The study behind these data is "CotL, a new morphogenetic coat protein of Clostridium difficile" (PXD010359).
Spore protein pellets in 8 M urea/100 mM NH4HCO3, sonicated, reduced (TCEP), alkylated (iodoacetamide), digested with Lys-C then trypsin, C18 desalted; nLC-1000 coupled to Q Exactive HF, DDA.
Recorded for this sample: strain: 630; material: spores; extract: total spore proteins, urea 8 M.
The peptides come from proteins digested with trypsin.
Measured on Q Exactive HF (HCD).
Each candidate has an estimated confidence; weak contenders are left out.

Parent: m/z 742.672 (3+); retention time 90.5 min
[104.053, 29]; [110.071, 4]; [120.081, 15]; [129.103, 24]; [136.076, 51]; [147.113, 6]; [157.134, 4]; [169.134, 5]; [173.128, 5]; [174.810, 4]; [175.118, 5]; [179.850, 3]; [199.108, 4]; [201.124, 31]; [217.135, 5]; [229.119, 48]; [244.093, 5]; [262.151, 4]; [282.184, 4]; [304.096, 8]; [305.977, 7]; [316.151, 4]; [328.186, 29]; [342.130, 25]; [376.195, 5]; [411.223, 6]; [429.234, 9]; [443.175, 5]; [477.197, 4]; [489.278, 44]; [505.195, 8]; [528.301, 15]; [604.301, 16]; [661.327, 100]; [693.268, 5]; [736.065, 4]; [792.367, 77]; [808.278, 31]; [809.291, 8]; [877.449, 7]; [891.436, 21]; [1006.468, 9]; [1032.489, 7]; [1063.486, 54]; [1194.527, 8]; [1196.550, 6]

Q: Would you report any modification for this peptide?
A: No, none.

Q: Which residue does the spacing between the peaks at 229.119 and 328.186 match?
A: Subtraction gives 99.067, which matches the residue mass of valine (V) (99.068).

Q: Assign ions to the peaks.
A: 175.118 -> y1, 262.151 -> y2, 376.195 -> y3, 489.278 -> y4, 604.301 -> y5, 661.327 -> y6, 792.367 -> y7, 891.436 -> y8, 1006.468 -> y9, 1063.486 -> y10, 1194.527 -> y11, 229.119 -> b2, 328.186 -> b3, 528.301 -> b5, 1032.489 -> b9, 201.124 -> a2, 199.108 -> int TP, 304.096 -> int MGD, 342.130 -> int PED, 429.234 -> int EVVT, 443.175 -> int TPED, 505.195 -> int PEDY, 104.053 -> imm M, 136.076 -> imm Y

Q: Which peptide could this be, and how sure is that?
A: VEVVTPEDYMGDVMGDLNSR
Confidence: 95%

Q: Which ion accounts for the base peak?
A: The peak at m/z 661.327 belongs to y6, i.e. the last 6 residues (GDLNSR), charge 1+.

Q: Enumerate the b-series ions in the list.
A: b2, b3, b5 and b9.